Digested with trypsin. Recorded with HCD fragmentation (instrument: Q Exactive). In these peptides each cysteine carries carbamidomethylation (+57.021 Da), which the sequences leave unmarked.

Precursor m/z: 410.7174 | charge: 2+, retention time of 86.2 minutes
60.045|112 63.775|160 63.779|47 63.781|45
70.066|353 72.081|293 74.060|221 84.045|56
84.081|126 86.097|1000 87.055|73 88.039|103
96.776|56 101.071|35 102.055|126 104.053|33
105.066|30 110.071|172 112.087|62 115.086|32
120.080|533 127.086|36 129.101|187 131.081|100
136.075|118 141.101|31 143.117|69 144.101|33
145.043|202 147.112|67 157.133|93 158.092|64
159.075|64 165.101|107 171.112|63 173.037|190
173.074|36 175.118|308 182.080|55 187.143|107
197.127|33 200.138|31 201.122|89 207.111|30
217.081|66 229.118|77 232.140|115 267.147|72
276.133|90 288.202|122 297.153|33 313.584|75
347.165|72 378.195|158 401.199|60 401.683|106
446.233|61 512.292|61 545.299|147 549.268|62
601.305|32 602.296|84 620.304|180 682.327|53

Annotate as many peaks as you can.
175.118 [y1 +R]; 545.299 [y5]; 276.133 [b2 +QF]; 446.233 [b4 +VA]; 158.092 [y1-NH3]; 101.071 [a1]; 72.081 [immonium V]; 84.045 [immonium E-H2O]; 102.055 [immonium E]; 112.087 [immonium R-NH3]; 120.080 [immonium F]

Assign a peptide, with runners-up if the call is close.
QFVAEAR
How sure: 85%
Competing matches: none of these (15%)

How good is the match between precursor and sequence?
Calculation gives m/z 410.7192, hence an error of -4.4 ppm.

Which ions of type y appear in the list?
y1 and y5.

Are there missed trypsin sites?
None present.

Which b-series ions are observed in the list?
b2 and b4.